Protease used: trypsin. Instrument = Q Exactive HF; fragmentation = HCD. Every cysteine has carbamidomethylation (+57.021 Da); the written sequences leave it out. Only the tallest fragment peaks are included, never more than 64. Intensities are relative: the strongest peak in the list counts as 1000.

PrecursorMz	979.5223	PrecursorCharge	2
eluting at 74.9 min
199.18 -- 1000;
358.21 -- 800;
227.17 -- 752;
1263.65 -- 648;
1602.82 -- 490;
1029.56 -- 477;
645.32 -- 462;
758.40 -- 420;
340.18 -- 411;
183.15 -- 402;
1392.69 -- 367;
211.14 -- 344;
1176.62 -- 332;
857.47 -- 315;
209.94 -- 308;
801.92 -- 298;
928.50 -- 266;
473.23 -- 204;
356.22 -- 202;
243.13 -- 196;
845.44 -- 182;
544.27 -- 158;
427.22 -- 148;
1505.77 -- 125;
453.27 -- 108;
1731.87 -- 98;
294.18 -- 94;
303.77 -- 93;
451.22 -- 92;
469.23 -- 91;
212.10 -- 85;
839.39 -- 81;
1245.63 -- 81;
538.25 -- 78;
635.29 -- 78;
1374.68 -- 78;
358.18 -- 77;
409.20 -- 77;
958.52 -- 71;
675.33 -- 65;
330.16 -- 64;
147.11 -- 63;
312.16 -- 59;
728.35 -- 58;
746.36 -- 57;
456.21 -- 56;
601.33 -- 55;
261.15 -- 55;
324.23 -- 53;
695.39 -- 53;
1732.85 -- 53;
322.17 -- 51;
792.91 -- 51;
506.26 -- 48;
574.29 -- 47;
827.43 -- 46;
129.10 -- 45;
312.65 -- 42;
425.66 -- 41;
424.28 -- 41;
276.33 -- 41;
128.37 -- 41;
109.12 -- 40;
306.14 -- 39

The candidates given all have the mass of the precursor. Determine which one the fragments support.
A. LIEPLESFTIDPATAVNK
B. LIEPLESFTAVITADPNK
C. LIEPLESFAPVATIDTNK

Chosen: B (LIEPLESFTAVITADPNK).

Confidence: confident
Fragment matches:
129.10	y1-H2O
147.11	y1
183.15	int. PL-CO
199.18	a2
211.14	int. PL
212.10	int. PN
227.17	b2
243.13	int. IE
261.15	y2
312.16	int. LES-H2O
322.17	int. IEP-H2O
330.16	int. LES
340.18	int. IEP
356.22	b3
358.21	y3
427.22	int. PLES
453.27	b4
456.21	y4-NH3
469.23	int. EPLE
473.23	y4
544.27	y5
574.29	int. PLESF
645.32	y6
675.33	int. PLESFT
695.39	b6
758.40	y7
792.91	y15-H2O²⁺
801.92	y15²⁺
857.47	y8
928.50	y9
1029.56	y10
1176.62	y11
1245.63	y12-H2O
1263.65	y12
1374.68	y13-H2O
1392.69	y13
1505.77	y14
1602.82	y15
1731.87	y16